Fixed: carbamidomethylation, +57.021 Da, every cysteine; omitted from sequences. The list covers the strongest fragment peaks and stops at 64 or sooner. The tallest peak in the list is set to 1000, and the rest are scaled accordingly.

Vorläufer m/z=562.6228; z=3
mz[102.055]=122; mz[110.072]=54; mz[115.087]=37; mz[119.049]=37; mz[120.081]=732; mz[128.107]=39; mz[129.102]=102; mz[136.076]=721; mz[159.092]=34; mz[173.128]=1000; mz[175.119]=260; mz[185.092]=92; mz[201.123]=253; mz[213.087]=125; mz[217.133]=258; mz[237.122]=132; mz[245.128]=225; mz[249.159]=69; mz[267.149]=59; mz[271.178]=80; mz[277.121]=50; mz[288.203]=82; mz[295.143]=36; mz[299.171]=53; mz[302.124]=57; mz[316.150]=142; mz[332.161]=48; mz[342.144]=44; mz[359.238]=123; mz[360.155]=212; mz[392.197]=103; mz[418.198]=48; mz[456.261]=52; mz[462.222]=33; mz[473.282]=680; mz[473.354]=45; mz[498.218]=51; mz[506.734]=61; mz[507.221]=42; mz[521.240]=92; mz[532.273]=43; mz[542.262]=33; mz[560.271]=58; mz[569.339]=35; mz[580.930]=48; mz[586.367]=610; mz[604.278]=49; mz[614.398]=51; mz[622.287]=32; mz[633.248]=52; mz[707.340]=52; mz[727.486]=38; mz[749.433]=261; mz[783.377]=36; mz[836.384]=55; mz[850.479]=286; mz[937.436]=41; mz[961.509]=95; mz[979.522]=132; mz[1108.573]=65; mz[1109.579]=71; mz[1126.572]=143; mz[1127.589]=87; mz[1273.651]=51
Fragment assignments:
m/z 175.119: y1 +R
m/z 288.203: y2 +L
m/z 359.238: y3 +A
m/z 473.282: y4 +N
m/z 586.367: y5 +I
m/z 749.433: y6 +Y
m/z 850.479: y7 +T
m/z 979.522: y8 +E
m/z 1273.651: y10 +FF
m/z 201.123: b2 +SL
m/z 316.150: b3 +D
m/z 560.271: b5 +PF
m/z 707.340: b6 +F
m/z 836.384: b7 +E
m/z 937.436: b8 +T
m/z 271.178: y2-NH3
m/z 456.261: y4-NH3
m/z 569.339: y5-NH3
m/z 961.509: y8-H2O
m/z 1108.573: y9-H2O
m/z 542.262: b5-H2O
m/z 173.128: a2
m/z 532.273: a5
m/z 185.092: internal DP-CO
m/z 213.087: internal DP
m/z 217.133: internal PF-CO
m/z 245.128: internal PF
m/z 267.149: internal FF-CO
m/z 277.121: internal FE
m/z 295.143: internal FF
m/z 299.171: internal INA
m/z 360.155: internal DPF
m/z 392.197: internal PFF
m/z 507.221: internal DPFF
m/z 521.240: internal PFFE
m/z 622.287: internal PFFET
m/z 102.055: E immonium
m/z 120.081: F immonium
m/z 136.076: Y immonium
m/z 1109.579: y9-H2O M+1
Best match: SLDPFFETYINALR, probability 0.99
Modifications: none
Formula: C79H116N18O23
Calculated mass: 1684.8461 Da
Error: +0.3 ppm
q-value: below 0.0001
Protein match: Keratin, type II cytoskeletal 4 (Krt4, P07744)
Position in protein: 192-205
Observed mass: 1684.847 Da

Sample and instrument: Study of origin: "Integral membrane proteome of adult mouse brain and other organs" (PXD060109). In terms of species, the sample is from Mus musculus. Digestion protease: trypsin.